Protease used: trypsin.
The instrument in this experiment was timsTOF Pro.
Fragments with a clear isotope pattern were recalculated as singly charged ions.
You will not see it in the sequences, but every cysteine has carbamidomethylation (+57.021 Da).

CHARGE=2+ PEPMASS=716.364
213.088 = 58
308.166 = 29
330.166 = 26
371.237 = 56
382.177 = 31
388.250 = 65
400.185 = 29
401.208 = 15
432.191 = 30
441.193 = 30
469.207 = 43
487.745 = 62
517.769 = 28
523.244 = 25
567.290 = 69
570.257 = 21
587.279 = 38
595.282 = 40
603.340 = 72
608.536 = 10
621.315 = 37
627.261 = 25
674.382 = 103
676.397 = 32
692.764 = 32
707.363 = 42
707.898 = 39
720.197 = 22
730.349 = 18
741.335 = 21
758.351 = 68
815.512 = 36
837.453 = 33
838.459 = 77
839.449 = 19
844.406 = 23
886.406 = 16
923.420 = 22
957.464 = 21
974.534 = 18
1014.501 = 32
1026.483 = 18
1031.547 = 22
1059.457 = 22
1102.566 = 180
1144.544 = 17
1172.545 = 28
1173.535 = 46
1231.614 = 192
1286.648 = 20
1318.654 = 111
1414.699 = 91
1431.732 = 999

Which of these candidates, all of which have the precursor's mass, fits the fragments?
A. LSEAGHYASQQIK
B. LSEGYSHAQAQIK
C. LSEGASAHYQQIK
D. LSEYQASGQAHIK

Select A (LSEAGHYASQQIK). Matched ions (b and y): 13 for A, 6 for B, 6 for C and 5 for D.

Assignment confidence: 99%
Peak labels: [(330.166, "b3"), (371.237, "y3-NH3"), (388.250, "y3"), (401.208, "b4"), (567.290, "a6"), (595.282, "b6"), (603.340, "y5"), (674.382, "y6"), (707.363, "precursor-H2O^2"), (758.351, "b7"), (837.453, "y7"), (957.464, "y8-NH3"), (1014.501, "y9-NH3"), (1026.483, "b10-H2O"), (1031.547, "y9"), (1102.566, "y10"), (1144.544, "a11"), (1172.545, "b11"), (1231.614, "y11"), (1318.654, "y12"), (1431.732, "precursor")]